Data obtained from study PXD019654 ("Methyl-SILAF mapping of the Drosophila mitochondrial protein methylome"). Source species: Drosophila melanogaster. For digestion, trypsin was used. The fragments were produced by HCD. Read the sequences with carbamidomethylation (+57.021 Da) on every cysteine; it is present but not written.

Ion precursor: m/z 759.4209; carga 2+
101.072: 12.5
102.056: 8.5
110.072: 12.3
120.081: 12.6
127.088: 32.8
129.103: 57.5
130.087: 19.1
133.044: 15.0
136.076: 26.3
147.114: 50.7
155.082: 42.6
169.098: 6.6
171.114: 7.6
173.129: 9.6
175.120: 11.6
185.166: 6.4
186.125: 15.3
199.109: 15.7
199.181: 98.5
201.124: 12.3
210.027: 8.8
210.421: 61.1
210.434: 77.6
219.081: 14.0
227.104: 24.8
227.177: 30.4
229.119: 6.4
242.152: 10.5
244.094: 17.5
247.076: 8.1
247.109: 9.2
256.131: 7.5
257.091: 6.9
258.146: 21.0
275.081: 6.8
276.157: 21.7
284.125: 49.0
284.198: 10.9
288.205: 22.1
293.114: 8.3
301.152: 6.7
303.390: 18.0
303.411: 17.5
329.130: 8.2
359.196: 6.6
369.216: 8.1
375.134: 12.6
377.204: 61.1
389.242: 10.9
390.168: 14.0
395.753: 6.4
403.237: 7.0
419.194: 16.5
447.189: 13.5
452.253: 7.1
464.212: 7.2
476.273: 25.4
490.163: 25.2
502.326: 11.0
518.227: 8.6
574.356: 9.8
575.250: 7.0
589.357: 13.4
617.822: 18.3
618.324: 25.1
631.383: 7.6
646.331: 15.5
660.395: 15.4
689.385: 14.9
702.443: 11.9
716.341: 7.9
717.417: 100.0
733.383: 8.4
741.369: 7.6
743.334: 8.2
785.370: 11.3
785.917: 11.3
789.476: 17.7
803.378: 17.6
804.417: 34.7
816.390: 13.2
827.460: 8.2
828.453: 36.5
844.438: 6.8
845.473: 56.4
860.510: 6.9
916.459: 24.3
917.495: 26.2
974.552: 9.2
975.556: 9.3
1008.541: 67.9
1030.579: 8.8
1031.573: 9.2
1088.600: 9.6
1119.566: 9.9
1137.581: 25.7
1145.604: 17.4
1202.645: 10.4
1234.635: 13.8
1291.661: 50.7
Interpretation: LLGPEYQGALVTEK
Probability: 99%
Close rivals: nothing close
PTMs: none
Chemical formula: C69H112N16O22
Explained intensity: 59%
Cleavages seen: 12 of 13
Precursor neutral mass: 1516.827 Da
Order taken from the database: none
What each peak is: 101.072 = immonium Q, 102.056 = immonium E, 127.088 = int(GP-CO), 129.103 = y1-H2O, 130.087 = y1-NH3, 136.076 = immonium Y, 147.114 = y1, 155.082 = int(GP), 171.114 = int(LG), 173.129 = int(VT-CO), 199.109 = int(PE-CO), 199.181 = a2, 201.124 = int(VT), 227.104 = int(PE), 227.177 = b2, 242.152 = int(GAL), 258.146 = y2-H2O, 276.157 = y2, 284.125 = int(GPE), 284.198 = b3, 293.114 = int(EY), 359.196 = y3-H2O, 377.204 = y3, 390.168 = int(PEY), 447.189 = int(GPEY), 476.273 = y4, 518.227 = int(PEYQ), 575.250 = int(PEYQG), 589.357 = y5, 617.822 = y11²⁺, 618.324 = y11²⁺ 13C, 646.331 = y12²⁺, 660.395 = y6, 717.417 = y7, 827.460 = y8-H2O, 828.453 = y8-NH3, 845.473 = y8, 1008.541 = y9, 1119.566 = y10-H2O, 1137.581 = y10, 1234.635 = y11, 1291.661 = y12